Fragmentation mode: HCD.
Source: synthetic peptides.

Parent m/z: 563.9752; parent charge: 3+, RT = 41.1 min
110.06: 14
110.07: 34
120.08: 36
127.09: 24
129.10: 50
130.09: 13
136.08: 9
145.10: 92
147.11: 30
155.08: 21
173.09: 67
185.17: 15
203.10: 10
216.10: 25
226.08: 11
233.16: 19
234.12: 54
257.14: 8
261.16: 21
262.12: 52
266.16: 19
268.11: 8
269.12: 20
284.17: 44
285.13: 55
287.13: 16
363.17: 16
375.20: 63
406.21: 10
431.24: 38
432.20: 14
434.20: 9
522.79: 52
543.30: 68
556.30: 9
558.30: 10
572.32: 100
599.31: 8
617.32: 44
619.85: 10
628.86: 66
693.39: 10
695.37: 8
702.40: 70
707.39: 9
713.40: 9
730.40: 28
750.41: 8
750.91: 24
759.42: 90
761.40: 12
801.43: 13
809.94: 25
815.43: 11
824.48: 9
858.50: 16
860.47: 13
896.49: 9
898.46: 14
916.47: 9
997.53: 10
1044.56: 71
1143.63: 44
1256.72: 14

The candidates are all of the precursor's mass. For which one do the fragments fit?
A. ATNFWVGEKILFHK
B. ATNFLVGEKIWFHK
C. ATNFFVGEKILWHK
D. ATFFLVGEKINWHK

B, sequence ATNFLVGEKIWFHK. Per candidate, the matched b and y ions number 11 for A, 18 for B, 10 for C and 5 for D.

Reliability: 99%
Identified fragments: 147.11 = y1; 284.17 = y2; 431.24 = y3; 617.32 = y4; 730.40 = y5; 858.50 = y6; 1044.56 = y8; 522.79 = y8++; 1143.63 = y9; 572.32 = y9++; 1256.72 = y10; 628.86 = y10++; 702.40 = y11++; 759.42 = y12++; 809.94 = y13++; 173.09 = b2; 287.13 = b3; 434.20 = b4; 129.10 = y1-H2O; 130.09 = y1-NH3; 266.16 = y2-H2O; 599.31 = y4-H2O; 619.85 = y10-H2O++; 693.39 = y11-H2O++; 750.41 = y12-H2O++; 750.91 = y12-NH3++; 801.43 = y13-NH3++; 155.08 = b2-H2O; 269.12 = b3-H2O; 695.37 = b12-NH3++; 145.10 = a2; 406.21 = a4; 558.30 = prec-NH3+++; 216.10 = TN internal; 233.16 = FL-CO internal; 234.12 = NF-CO internal; 257.14 = FH-CO internal; 261.16 = FL internal; 262.12 = NF internal; 285.13 = FH internal; 363.17 = TNF internal; 375.20 = NFL internal; 110.07 = imm. H; 120.08 = imm. F